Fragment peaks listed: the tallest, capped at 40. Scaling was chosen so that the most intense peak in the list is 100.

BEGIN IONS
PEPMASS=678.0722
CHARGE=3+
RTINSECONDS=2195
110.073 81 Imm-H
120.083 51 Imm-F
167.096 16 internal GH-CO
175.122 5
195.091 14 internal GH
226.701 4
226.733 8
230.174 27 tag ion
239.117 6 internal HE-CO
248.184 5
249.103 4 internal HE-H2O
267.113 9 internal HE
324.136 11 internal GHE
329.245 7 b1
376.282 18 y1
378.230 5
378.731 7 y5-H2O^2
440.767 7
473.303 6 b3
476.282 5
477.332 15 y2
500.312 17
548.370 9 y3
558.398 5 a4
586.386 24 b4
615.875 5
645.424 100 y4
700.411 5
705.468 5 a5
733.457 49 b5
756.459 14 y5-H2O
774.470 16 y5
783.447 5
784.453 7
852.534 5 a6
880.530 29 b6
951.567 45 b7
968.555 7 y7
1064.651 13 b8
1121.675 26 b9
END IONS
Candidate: (tmt)-VSGLFFAIGHEPATK(tmt) (confidence 0.99)
Modifications: a TMT 6/10/11-plex tag on the N-terminus and a TMT 6/10/11-plex tag on K15
Chemical formula: C90[13C]8H152N20[15N]2O24
Error: +19.1 ppm
Bonds covered: 13 of 14
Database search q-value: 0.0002

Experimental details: The biological material was derived from Arabidopsis thaliana. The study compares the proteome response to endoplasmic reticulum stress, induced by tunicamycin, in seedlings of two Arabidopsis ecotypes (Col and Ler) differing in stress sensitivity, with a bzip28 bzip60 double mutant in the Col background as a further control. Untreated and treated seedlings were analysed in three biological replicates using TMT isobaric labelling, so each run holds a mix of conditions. The sample: material: whole seedlings. The protein sample was treated with trypsin for digestion. Peptides were fragmented with HCD and the spectra were recorded on Q Exactive.